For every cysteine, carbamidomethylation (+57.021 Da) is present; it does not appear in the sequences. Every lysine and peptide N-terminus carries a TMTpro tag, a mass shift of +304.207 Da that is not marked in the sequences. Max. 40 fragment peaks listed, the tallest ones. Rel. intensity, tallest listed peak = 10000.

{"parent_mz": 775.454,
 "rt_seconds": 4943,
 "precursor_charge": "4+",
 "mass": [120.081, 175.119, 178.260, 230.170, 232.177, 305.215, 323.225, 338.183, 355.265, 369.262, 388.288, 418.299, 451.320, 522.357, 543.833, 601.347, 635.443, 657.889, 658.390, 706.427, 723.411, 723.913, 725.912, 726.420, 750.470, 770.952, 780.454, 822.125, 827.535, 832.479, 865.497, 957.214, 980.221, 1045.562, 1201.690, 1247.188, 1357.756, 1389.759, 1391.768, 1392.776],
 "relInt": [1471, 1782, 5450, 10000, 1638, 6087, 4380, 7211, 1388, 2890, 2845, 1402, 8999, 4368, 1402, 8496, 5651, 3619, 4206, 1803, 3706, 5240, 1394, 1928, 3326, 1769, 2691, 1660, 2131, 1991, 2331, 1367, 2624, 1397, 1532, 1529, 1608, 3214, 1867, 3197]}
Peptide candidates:
1) KWYDLMIQNKDDLAK via the M+1 peak | 85%
2) something else | 15%
Modified residues: only the fixed ones
Elemental formula: C117[13C]28H233N25[15N]8O37S
Calculated monoisotopic mass: 3096.7788 Da
Bond coverage: 11 of 14
Protein: Succinate-semialdehyde dehydrogenase, mitochondrial (Aldh5a1, Q8BWF0)
Measured neutral mass: 3097.787 Da (M+1 peak)
Order not fixed by the main ion series: W2-Y3, I7-Q8, N9-K10
Explained peaks:
ion	m/z
y1+	451.320
b4++	601.347
intact tag	305.215
y3+	635.443
b6++ iso1	723.913
y2+	522.357
b5++ iso1	658.390
b6++	723.411
b5++	657.889
y4+	750.470
b1++	369.262
y5+	865.497
y7++	706.427
p-NH3++++	770.952
b4+	1201.690
b3++	543.833

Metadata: The origin of the sample is Mus musculus. The sample: material: heart. The protease used was trypsin. MS/MS on Orbitrap Fusion Lumos, fragmentation by HCD.